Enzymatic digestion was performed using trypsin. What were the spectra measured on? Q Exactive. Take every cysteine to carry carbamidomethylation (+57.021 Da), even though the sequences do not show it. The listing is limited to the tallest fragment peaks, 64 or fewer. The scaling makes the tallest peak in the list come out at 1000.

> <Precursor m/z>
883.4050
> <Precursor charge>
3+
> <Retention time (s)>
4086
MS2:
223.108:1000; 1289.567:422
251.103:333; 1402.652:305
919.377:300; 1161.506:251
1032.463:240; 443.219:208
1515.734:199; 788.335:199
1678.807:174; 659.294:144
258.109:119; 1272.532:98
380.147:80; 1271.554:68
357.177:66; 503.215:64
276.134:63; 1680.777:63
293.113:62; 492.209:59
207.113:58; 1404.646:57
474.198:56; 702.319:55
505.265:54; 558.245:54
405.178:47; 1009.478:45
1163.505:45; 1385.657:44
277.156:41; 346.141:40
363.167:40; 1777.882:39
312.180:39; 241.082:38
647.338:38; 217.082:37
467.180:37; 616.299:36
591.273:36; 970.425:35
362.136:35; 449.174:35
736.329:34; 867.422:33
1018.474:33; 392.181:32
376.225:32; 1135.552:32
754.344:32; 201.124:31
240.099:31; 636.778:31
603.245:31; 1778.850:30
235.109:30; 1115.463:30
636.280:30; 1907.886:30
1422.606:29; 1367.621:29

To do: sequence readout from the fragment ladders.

For the precursor at m/z 883.4050 in charge state 3+, the neutral mass is 2647.193 Da.

y series, C-terminal residue first, counted from water plus a proton (19.018):
y2 312.180: +293.162 = possibly H + R
y3 443.219: +131.039 = M
y4 558.245: +115.026 = D
y5 659.294: +101.049 = T
y6 788.335: +129.041 = E
y7 919.377: +131.042 = M
y8 1032.463: +113.086 = L/I
y9 1161.506: +129.043 = E
y10 1289.567: +128.061 = Q
y11 1402.652: +113.085 = L/I
y12 1515.734: +113.082 = L/I
y13 1678.807: +163.073 = Y
y14 1777.882: +99.075 = V
From the end of the y ladder to the whole peptide (MH+): 870.32 = an unassigned stretch

b series, read from the N-terminus, starting from a proton (1.007):
b2 251.103: +250.096 = possibly S + Y
b3 380.147: +129.044 = E
b4 467.180: +87.033 = S
b(n) 970.425: +503.245 = an unassigned stretch

From b 467.180, y 1777.882 and the neutral mass: 404.15 = an unassigned stretch

That gives <250.096>ES<404.15>VYLLQELMETDM<293.162>; these steps do not settle the rest. Read L as L or I.

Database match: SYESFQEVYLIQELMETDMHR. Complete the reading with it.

250.096: SY, 250.095 by calculation
404.15: FQE, 404.170 by calculation
293.162: HR, 293.160 by calculation
Calculated mass 2647.193 Da; observed 2647.193 Da.

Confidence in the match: 99%
Fragment ions:
m/z 207.11: int SF-CO
m/z 217.08: int ES
m/z 223.11: a2
m/z 235.11: int SF
m/z 240.10: int QE-H2O
m/z 251.10: b2
m/z 258.11: int QE
m/z 276.13: int FQ
m/z 277.16: int YL
m/z 293.11: int YE
m/z 312.18: y2
m/z 357.18: int QEV
m/z 362.14: b3-H2O
m/z 363.17: int SFQ
m/z 376.23: int VYL
m/z 380.15: b3
m/z 392.18: int EVY
m/z 405.18: int FQE
m/z 443.22: y3
m/z 449.17: b4-H2O
m/z 467.18: b4
m/z 492.21: int ESFQ
m/z 503.22: int ELME
m/z 505.27: int EVYL
m/z 558.25: y4
m/z 636.28: y10-H2O++
m/z 636.78: y10-NH3++
m/z 659.29: y5
m/z 788.34: y6
m/z 919.38: y7
m/z 970.43: b8
m/z 1009.48: y16-NH3++
m/z 1032.46: y8
m/z 1115.46: b9-H2O
m/z 1161.51: y9
m/z 1271.55: y10-H2O
m/z 1272.53: y10-NH3
m/z 1289.57: y10
m/z 1402.65: y11
m/z 1515.73: y12
m/z 1678.81: y13
m/z 1777.88: y14